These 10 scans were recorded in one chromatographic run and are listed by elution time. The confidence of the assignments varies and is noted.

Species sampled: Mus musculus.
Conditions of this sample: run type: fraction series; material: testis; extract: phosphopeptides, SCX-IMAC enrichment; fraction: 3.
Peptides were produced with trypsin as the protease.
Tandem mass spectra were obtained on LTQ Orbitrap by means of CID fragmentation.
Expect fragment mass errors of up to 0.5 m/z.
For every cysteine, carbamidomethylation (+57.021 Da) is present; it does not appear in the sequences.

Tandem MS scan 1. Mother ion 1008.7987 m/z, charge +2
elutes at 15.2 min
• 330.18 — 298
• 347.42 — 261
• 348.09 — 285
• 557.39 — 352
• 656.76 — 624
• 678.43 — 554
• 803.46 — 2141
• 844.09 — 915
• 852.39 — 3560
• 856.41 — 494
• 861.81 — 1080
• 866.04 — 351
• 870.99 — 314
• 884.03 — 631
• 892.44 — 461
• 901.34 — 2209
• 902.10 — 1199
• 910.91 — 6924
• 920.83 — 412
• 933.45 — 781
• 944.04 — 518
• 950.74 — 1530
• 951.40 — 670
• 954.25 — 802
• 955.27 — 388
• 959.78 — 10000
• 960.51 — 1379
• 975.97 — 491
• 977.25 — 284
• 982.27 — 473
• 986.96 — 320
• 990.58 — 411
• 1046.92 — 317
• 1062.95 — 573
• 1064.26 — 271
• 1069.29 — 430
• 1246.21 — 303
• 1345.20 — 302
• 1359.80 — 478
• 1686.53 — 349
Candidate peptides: {"SQPS[Phospho]S[Phospho]GDEDS[Phospho]DDASSHR": "50%", "S[Phospho]QPS[Phospho]SGDEDS[Phospho]DDASSHR": "5%", "SQPS[Phospho]S[Phospho]GDEDSDDASS[Phospho]HR": "5%", "SQPS[Phospho]S[Phospho]GDEDSDDAS[Phospho]SHR": "5%", "anything else": "35%"}
Localization is not certain.
Ions assigned (top candidate):
| m/z | ion |
|---|---|
| 557.39 | y5 |
| 954.25 | y8 |
| 1069.29 | y9 |
| 901.34 | y15++ |
| 1345.20 | b11 |
| 856.41 | y8-H3PO4 |
| 1686.53 | y14-H2O |
| 803.46 | y14-H3PO4++ |
| 852.39 | y15-H3PO4++ |
| 844.09 | y14-H2O++ or y14-NH3++ |
| 959.78 | precursor-H3PO4++ |
| 955.27 | y8 iso1 |

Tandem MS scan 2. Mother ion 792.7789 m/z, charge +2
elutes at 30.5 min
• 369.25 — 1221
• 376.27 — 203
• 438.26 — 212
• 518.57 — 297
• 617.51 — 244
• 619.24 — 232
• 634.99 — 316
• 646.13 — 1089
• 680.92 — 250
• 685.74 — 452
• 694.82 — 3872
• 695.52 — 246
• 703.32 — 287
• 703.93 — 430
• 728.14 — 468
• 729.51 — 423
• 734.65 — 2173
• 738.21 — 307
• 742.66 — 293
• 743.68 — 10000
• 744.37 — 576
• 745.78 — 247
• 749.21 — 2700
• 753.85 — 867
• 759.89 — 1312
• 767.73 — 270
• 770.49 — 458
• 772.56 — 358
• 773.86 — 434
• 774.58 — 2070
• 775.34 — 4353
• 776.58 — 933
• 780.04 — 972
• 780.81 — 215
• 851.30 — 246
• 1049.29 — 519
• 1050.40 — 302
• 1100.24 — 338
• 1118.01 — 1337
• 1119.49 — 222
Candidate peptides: {"RQS[Phospho]S[Phospho]DSDLS[Phospho]PPR": "30%", "anything else": "70%"}
Ions assigned:
| m/z | ion |
|---|---|
| 369.25 | y3 |
| 851.30 | y7 |
| 619.24 | b4 |
| 1049.29 | b8 |
| 438.26 | y4-H3PO4 |
| 743.68 | precursor-H3PO4++ |
| 1050.40 | b8 iso1 |

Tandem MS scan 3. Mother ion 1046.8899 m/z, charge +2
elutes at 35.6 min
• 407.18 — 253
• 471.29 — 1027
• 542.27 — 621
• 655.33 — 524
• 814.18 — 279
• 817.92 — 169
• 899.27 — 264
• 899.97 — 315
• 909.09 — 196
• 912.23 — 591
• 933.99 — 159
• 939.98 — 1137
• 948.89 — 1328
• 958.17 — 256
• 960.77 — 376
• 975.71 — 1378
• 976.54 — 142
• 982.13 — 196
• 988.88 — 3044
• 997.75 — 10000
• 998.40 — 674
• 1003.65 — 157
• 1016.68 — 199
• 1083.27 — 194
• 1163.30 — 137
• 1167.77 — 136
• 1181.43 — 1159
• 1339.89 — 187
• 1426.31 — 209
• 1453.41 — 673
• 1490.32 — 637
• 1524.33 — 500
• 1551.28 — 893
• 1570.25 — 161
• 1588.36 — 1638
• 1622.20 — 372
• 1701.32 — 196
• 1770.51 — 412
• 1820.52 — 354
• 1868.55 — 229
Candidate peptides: {"HSS[Phospho]LPT[Phospho]ES[Phospho]DEDIAPAQR": "65%", "HS[Phospho]SLPT[Phospho]ES[Phospho]DEDIAPAQR": "30%"}
Localization is not certain.
Ions assigned (top candidate):
| m/z | ion |
|---|---|
| 471.29 | y4 |
| 542.27 | y5 |
| 655.33 | y6 |
| 899.27 | y8 |
| 1181.43 | y10 |
| 1588.36 | y13 |
| 1868.55 | y15 |
| 912.23 | b7 |
| 1551.28 | b12 |
| 1490.32 | y13-H3PO4 |
| 1770.51 | y15-H3PO4 |
| 407.18 | b4-H3PO4 |
| 814.18 | b7-H3PO4 |
| 1453.41 | b12-H3PO4 |
| 1524.33 | b13-H3PO4 |
| 1820.52 | b16-H3PO4 |
| 997.75 | precursor-H3PO4++ |

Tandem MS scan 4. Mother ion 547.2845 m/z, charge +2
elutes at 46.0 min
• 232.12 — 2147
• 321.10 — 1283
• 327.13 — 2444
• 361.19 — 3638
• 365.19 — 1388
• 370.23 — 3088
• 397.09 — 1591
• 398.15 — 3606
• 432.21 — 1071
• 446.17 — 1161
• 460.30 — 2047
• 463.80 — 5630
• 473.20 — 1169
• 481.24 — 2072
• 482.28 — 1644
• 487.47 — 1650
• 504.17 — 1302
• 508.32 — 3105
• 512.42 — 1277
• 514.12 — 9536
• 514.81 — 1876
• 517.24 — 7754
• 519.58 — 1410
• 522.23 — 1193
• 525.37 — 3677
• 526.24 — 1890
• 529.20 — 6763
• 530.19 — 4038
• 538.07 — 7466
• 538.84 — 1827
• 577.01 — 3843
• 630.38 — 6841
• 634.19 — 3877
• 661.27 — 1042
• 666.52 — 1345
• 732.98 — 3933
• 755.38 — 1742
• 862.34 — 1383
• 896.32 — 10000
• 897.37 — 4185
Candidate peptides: {"[Carbamyl]-GYTVLGVEGR": "85%", "anything else": "15%"}
Ions assigned:
| m/z | ion |
|---|---|
| 232.12 | y2 |
| 361.19 | y3 |
| 460.30 | y4 |
| 517.24 | y5 |
| 630.38 | y6 |
| 365.19 | b3 |
| 634.19 | b6 |
| 862.34 | b8 |
| 446.17 | b4-H2O |
| 538.07 | precursor-H2O++ |

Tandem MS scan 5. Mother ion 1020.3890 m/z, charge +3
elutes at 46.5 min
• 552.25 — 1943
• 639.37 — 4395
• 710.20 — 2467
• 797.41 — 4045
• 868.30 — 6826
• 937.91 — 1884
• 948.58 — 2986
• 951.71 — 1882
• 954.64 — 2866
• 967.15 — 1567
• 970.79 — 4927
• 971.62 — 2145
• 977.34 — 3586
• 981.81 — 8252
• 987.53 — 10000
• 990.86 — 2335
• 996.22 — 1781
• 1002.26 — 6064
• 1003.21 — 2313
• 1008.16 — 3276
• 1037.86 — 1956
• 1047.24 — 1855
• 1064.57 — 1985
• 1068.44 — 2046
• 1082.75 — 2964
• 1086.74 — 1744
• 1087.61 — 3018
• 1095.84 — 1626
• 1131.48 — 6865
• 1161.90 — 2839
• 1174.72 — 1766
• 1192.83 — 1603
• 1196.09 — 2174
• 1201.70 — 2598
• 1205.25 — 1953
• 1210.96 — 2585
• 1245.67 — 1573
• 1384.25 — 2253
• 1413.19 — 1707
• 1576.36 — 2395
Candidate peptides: {"DS[Phospho]QDTSAEQS[Phospho]DHDDEVASLASASGGFGSK at M+1": "20%", "DSQDTS[Phospho]AEQS[Phospho]DHDDEVASLASASGGFGSK at M+1": "20%", "DS[Phospho]QDTS[Phospho]AEQSDHDDEVASLASASGGFGSK at M+1": "15%", "DSQDT[Phospho]SAEQS[Phospho]DHDDEVASLASASGGFGSK at M+1": "10%", "anything else": "35%"}
Localization is not certain.
Ions assigned (top candidate):
| m/z | ion |
|---|---|
| 552.25 | y6 |
| 639.37 | y7 |
| 710.20 | y8 |
| 868.30 | y10 |
| 1068.44 | y12 |
| 981.81 | y28+++ |
| 1576.36 | b13 |
| 996.22 | b17++ |
| 1095.84 | b19++ |
| 1131.48 | b20++ |
| 1174.72 | b21++ |
| 1384.25 | b26++ |
| 1413.19 | b27++ |
| 1047.24 | b19-H3PO4++ |
| 1086.74 | b19-H2O++ |
| 1082.75 | b20-H3PO4++ |
| 1161.90 | b22-H3PO4++ |
| 1205.25 | b23-H3PO4++ |
| 797.41 | y9 or b14-H3PO4++ |
| 951.71 | b16-NH3++ or b16-H2O++ |
| 987.53 | precursor-H3PO4+++ |

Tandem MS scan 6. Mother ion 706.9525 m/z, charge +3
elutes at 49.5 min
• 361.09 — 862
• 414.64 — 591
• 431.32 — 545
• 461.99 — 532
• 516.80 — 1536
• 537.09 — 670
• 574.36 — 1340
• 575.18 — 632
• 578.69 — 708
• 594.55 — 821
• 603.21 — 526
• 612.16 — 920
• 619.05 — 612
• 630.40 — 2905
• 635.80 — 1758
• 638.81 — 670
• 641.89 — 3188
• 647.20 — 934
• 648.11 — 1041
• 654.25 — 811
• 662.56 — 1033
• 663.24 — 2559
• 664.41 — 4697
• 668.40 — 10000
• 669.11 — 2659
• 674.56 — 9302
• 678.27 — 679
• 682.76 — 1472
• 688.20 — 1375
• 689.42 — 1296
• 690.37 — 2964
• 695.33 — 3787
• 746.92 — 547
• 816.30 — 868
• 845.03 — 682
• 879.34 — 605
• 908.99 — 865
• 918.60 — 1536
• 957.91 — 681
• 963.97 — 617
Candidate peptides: {"WPFSGKTS[Phospho]PSS[Phospho]S[Phospho]PASLSR": "10%", "WPFS[Phospho]GKTS[Phospho]PSSS[Phospho]PASLSR": "5%", "WPFSGKTS[Phospho]PS[Phospho]SS[Phospho]PASLSR": "5%", "anything else": "80%"}
Localization is not certain.
Ions assigned (top candidate):
| m/z | ion |
|---|---|
| 630.40 | y6 |
| 845.03 | y15++ |
| 918.60 | y16++ |
| 431.32 | b3 |
| 957.91 | y17-H2O++ |
| 963.97 | b17-H2O++ |
| 674.56 | precursor-H3PO4+++ |

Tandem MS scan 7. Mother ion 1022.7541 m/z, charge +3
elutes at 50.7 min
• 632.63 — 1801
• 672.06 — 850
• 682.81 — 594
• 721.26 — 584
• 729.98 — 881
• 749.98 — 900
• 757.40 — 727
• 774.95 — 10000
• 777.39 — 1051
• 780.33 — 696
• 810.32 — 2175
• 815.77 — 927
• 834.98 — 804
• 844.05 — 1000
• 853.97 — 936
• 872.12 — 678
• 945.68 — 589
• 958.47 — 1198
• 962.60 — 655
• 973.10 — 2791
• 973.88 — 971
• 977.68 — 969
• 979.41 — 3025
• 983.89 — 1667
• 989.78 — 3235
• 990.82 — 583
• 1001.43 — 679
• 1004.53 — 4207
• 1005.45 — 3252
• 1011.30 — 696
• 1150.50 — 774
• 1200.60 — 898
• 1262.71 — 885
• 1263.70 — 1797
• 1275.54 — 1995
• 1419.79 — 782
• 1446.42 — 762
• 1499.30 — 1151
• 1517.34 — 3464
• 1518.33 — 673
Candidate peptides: {"SNS[Phospho]FS[Phospho]DEREFSAPSTPTGTLEFAGGDAK at M+1": "30%", "S[Phospho]NSFS[Phospho]DEREFSAPSTPTGTLEFAGGDAK at M+1": "25%", "S[Phospho]NSFSDEREFS[Phospho]APSTPTGTLEFAGGDAK at M+1": "10%", "S[Phospho]NS[Phospho]FSDEREFSAPSTPTGTLEFAGGDAK at M+1": "10%", "anything else": "25%"}
Localization is not certain.
Ions assigned (top candidate):
| m/z | ion |
|---|---|
| 1263.70 | y13 |
| 632.63 | y13++ |
| 682.81 | y14++ |
| 774.95 | y16++ |
| 810.32 | y17++ |
| 853.97 | y18++ |
| 1275.54 | y24++ |
| 1446.42 | b11 |
| 1517.34 | b12 |
| 777.39 | y8-NH3 |
| 780.33 | b6-H2O |
| 989.78 | precursor-H3PO4+++ |
| 1518.33 | b12 iso1 |

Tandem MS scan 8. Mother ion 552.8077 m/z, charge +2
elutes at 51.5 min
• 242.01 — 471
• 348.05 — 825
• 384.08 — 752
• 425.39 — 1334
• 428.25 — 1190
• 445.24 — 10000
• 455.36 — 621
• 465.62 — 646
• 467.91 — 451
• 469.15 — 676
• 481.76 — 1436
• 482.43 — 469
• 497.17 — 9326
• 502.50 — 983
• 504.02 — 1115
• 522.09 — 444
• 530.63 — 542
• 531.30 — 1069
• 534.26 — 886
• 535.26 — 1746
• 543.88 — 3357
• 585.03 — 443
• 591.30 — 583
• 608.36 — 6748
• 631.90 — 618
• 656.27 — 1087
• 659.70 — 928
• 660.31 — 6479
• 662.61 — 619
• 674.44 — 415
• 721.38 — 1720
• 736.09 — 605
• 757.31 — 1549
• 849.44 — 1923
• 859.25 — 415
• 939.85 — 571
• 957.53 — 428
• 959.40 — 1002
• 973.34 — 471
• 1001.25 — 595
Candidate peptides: {"[Carbamyl]-VLQLYPSNK": "90%"}
Ions assigned:
| m/z | ion |
|---|---|
| 348.05 | y3 |
| 445.24 | y4 |
| 608.36 | y5 |
| 721.38 | y6 |
| 849.44 | y7 |
| 425.39 | y7++ |
| 481.76 | y8++ |
| 384.08 | b3 |
| 497.17 | b4 |
| 660.31 | b5 |
| 757.31 | b6 |
| 428.25 | y4-NH3 |
| 591.30 | y5-NH3 |
| 543.88 | precursor-H2O++ |

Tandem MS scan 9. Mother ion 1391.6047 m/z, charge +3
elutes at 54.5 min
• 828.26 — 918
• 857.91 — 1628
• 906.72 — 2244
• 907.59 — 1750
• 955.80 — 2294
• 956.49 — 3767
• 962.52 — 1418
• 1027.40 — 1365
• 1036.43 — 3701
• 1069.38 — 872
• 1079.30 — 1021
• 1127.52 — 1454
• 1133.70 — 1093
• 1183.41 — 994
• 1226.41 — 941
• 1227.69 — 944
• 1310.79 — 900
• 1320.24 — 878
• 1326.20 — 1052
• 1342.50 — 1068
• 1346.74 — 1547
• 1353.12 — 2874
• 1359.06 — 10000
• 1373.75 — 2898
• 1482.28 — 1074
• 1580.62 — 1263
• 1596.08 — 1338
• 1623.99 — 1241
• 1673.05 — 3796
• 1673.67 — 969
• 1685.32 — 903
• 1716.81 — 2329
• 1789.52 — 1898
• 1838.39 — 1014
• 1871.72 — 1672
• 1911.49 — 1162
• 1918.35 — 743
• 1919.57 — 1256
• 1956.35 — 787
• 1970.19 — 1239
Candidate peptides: {"LLSQEAADSPVDSGQ[Deamidated]GSFETLEPLS[Phospho]ERDS[Phospho]DEEIFVSK": "25%", "LLSQEAADSPVDSGQGSFETLEPLS[Phospho]ERDS[Phospho]DEEIFVSK at M+1": "20%", "LLSQEAADSPVDSGQGSFETLEPLS[Phospho]ERDSDEEIFVS[Phospho]K at M+1": "15%", "LLSQEAADSPVDSGQGSFETLEPLSERDS[Phospho]DEEIFVS[Phospho]K at M+1": "15%", "anything else": "25%"}
Ions assigned (top candidate):
| m/z | ion |
|---|---|
| 1133.70 | y9 |
| 955.80 | y15++ |
| 1127.52 | y18++ |
| 1673.05 | y29++ |
| 828.26 | b8 |
| 1226.41 | b12 |
| 1970.19 | b35++ |
| 1353.12 | y23-H3PO4++ |
| 1838.39 | b33-H2O++ |
| 1871.72 | b34-H3PO4++ |
| 1359.06 | precursor-H3PO4+++ |

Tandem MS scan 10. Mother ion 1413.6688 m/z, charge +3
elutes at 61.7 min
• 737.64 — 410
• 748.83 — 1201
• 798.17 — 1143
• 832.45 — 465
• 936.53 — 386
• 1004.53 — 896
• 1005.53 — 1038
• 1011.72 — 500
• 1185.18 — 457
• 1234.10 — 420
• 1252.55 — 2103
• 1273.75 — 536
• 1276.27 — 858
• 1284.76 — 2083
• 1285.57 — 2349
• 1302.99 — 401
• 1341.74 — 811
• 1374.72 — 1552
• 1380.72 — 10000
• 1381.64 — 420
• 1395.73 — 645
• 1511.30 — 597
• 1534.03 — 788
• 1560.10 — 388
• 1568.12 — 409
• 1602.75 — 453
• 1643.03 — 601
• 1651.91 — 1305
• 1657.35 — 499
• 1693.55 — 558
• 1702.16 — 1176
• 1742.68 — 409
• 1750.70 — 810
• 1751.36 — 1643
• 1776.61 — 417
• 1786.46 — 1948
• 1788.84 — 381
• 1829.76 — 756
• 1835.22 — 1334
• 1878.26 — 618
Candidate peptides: {"LAEAPSPAPTPSPTPLEDFGLQ[Deamidated]TSAS[Phospho]PGRLS[Phospho]PDFVEELR at M+1": "25%", "LAEAPSPAPTPSPTPLEDFGLQTSAS[Phospho]PGRLS[Phospho]PDFVEELR at M+2": "25%", "LAEAPSPAPTPSPT[Phospho]PLEDFGLQTSASPGRLS[Phospho]PDFVEELR at M+2": "10%", "LAEAPSPAPTPS[Phospho]PTPLEDFGLQTSASPGRLS[Phospho]PDFVEELR at M+2": "10%", "anything else": "30%"}
Ions assigned (top candidate):
| m/z | ion |
|---|---|
| 1004.53 | y8 |
| 1284.76 | y10 |
| 798.17 | y13++ |
| 1234.10 | y21++ |
| 1560.10 | y27++ |
| 1751.36 | y31++ |
| 1835.22 | y33++ |
| 1285.57 | y35+++ |
| 832.45 | y14-H3PO4++ |
| 1185.18 | y21-H3PO4++ |
| 1511.30 | y27-H3PO4++ |
| 1786.46 | y33-H3PO4++ |
| 1829.76 | y34-H3PO4++ |
| 1878.26 | y35-H3PO4++ |
| 1273.75 | b26-H3PO4++ |
| 1657.35 | b32-H2O++ |
| 1380.72 | precursor-H3PO4+++ |